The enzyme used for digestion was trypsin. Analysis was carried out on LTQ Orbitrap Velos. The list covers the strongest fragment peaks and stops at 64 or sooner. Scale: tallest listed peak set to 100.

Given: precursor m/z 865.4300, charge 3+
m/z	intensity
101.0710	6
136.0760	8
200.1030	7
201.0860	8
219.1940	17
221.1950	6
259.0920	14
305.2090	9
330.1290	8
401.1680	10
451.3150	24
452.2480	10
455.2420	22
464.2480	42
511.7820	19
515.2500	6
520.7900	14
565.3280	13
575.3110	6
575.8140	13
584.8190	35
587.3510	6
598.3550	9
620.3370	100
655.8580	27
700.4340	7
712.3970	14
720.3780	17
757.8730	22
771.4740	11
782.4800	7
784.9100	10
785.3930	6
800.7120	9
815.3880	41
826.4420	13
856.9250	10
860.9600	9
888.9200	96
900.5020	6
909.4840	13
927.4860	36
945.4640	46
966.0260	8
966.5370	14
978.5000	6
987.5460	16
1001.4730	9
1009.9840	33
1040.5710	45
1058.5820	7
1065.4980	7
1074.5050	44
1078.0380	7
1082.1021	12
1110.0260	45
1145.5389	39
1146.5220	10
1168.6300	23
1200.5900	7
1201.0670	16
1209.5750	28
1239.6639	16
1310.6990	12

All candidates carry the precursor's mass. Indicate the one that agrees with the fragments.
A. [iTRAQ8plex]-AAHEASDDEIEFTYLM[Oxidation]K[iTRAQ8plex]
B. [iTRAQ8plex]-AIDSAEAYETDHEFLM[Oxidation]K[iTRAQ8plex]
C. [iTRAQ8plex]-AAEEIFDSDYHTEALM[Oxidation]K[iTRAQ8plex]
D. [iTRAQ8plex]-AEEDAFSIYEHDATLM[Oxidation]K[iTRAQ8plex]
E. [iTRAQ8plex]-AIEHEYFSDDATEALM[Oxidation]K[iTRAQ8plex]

Best fit: C
b and y ions that find a matching peak: 4 for A, 4 for B, 10 for C, 3 for D and 4 for E.

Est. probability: 99%
Peak labels: imm(Y) = 136.0760; intact tag = 305.2090; int. AEE = 330.1290; y1 = 451.3150; y7++ = 575.3110; y2 = 598.3550; y10++ = 757.8730; y11++ = 815.3880; y12-CH4SO++ = 856.9250; y12++ = 888.9200; y13++ = 945.4640; y14-NH3++ = 1001.4730; y14++ = 1009.9840; y15-H2O++ = 1065.4980; y15++ = 1074.5050; y16++ = 1110.0260